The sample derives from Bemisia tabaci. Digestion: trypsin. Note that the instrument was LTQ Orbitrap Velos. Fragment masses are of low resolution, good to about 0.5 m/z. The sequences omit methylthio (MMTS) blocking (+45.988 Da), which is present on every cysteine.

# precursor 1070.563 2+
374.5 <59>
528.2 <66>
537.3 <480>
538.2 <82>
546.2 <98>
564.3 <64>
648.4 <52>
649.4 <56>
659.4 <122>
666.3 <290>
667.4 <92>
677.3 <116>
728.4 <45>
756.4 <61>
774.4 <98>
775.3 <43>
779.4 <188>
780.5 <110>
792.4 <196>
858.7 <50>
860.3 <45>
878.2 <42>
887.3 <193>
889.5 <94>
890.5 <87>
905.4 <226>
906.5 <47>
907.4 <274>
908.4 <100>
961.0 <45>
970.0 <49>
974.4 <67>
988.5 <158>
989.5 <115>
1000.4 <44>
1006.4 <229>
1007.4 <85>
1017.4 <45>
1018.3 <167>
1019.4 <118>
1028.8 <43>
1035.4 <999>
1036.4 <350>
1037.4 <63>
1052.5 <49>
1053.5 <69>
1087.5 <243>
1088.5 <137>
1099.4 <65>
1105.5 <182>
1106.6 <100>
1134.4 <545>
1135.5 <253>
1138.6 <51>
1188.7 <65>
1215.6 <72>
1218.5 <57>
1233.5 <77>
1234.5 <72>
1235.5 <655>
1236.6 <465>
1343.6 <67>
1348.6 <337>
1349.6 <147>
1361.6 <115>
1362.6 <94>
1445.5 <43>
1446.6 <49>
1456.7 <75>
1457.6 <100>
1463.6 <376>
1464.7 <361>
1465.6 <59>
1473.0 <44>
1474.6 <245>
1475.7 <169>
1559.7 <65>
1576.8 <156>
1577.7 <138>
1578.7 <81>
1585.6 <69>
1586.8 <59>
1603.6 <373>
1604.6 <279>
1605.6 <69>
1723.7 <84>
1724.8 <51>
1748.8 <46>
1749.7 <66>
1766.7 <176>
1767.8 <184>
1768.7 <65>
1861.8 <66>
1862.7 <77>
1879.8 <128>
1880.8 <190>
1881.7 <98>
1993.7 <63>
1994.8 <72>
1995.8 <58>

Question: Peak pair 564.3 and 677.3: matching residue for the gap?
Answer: Observed difference: 113.0. Matching residue: leucine or isoleucine (L/I). Residue mass: 113.1.

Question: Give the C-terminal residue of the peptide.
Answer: The residue is lysine (K).

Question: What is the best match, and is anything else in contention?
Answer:
* SDLTFLDLTVQQIEYLNK (confidence 99%)

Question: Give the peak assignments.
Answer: 537.3 = y4, 538.2 = y4 iso1, 546.2 = b5-18, 564.3 = b5, 648.4 = y5-18, 659.4 = b6-18, 666.3 = y5, 667.4 = y5 iso1, 677.3 = b6, 774.4 = b7-18, 775.3 = b7-18 iso1, 779.4 = y6, 780.5 = y6 iso1, 792.4 = b7, 887.3 = b8-18, 905.4 = b8, 906.5 = b8 iso1, 907.4 = y7, 908.4 = y7 iso1, 988.5 = b9-18, 989.5 = b9-18 iso1, 1006.4 = b9, 1007.4 = b9 iso1, 1017.4 = y8-18, 1035.4 = y8, 1036.4 = y8 iso1, 1087.5 = b10-18, 1088.5 = b10-18 iso1, 1105.5 = b10, 1106.6 = b10 iso1, 1134.4 = y9, 1135.5 = y9 iso1, 1215.6 = b11-18, 1218.5 = y10-17, 1233.5 = b11, 1234.5 = b11 iso1, 1235.5 = y10, 1236.6 = y10 iso1, 1343.6 = b12-18, 1348.6 = y11, 1349.6 = y11 iso1, 1361.6 = b12, 1362.6 = b12 iso1, 1456.7 = b13-18, 1457.6 = b13-17, 1463.6 = y12, 1464.7 = y12 iso1, 1474.6 = b13, 1475.7 = b13 iso1, 1559.7 = y13-17, 1576.8 = y13, 1577.7 = y13 iso1, 1585.6 = b14-18, 1603.6 = b14, 1604.6 = b14 iso1, 1723.7 = y14, 1724.8 = y14 iso1, 1748.8 = b15-18, 1749.7 = b15-17, 1766.7 = b15, 1767.8 = b15 iso1, 1861.8 = b16-18, 1879.8 = b16

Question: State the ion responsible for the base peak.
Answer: The annotation at m/z 1035.4 is y8, which stands for the last 8 residues (QQIEYLNK), charge 1+.

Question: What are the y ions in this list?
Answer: y4, y5, y6, y7, y8, y9, y10, y11, y12, y13 and y14.

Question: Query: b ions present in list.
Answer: b5, b6, b7, b8, b9, b10, b11, b12, b13, b14, b15 and b16.